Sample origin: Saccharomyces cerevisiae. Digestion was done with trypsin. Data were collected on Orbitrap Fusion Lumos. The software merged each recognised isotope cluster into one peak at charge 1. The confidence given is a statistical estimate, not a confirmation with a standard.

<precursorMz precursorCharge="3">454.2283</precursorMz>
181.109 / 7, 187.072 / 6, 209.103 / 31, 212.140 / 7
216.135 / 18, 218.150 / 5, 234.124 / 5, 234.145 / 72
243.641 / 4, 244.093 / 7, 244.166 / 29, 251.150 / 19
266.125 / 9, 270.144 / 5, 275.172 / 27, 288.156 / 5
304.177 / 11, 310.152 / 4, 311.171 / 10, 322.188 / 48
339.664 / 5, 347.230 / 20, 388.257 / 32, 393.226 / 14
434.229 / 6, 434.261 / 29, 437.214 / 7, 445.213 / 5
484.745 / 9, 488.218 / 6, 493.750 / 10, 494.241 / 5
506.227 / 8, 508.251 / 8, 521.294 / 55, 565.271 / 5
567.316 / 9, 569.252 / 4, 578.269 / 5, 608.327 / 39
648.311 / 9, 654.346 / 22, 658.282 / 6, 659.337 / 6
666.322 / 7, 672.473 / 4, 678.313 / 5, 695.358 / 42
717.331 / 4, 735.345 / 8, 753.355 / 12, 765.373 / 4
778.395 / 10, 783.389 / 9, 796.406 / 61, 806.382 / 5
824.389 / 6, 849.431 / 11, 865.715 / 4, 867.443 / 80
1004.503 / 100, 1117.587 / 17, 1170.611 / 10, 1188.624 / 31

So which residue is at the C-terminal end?
Lysine, written K.

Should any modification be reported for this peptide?
No, nothing to report.

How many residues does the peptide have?
Length: 14 residues.

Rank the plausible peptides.
- GDAIHATSSSSISK, probability 99%

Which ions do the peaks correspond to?
181.109	int. HA-CO
187.072	int. DA
209.103	int. HA
216.135	y2-H2O
234.145	y2
244.093	b3
251.150	int. IH
270.144	int. SSI-H2O
288.156	int. SSI
310.152	int. HAT
322.188	int. AIH
347.230	y3
393.226	int. AIHA
434.229	y9^2+
434.261	y4
437.214	int. DAIH
493.750	y10-H2O^2+
494.241	b5
521.294	y5
565.271	b6
608.327	y6
648.311	b7-H2O
666.322	b7
695.358	y7
735.345	b8-H2O
753.355	b8
778.395	y8-H2O
796.406	y8
849.431	y9-H2O
867.443	y9
1004.503	y10
1117.587	y11
1170.611	y12-H2O
1188.624	y12

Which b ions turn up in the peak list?
b3, b5, b6, b7 and b8.

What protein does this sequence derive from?
Coatomer subunit beta (SEC26, P41810), residues 716 to 729.

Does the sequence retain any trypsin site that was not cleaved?
There are none.